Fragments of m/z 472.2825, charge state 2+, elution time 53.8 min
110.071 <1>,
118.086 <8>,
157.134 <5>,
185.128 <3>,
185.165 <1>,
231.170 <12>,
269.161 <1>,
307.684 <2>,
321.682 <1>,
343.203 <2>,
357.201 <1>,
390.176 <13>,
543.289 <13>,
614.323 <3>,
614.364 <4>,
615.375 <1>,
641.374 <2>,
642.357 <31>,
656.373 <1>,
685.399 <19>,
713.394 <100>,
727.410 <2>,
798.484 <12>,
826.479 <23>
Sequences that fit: {"IRSDAVALV": "99%"}
Mods: none | Elemental formula: C41H74N12O13 | Calculated monoisotopic mass: 942.5498 Da | Share of listed intensity explained: 89% | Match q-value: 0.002 | From protein: Peroxisomal acyl-coenzyme A oxidase 1 (ACOX1, Q15067) | Precursor neutral mass: 942.550 Da
Identified fragments:
y1	118.086
int. AL-CO	157.134
int. AL	185.128
y2	231.170
b6++	321.682
b7++	357.201
b5	543.289
a6	614.364
b6	642.357
a7	685.399
b7	713.394
a8	798.484
b8	826.479

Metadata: Species: Homo sapiens. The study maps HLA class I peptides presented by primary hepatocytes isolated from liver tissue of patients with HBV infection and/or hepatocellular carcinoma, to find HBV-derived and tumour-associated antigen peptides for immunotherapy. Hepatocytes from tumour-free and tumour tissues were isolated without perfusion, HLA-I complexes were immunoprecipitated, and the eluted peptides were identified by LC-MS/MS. Experimental condition: extract: HLA-I bound peptides (immunoprecipitation). The peptides went into the measurement without being digested by a protease. Which instrument and fragmentation? Orbitrap Fusion Lumos and HCD.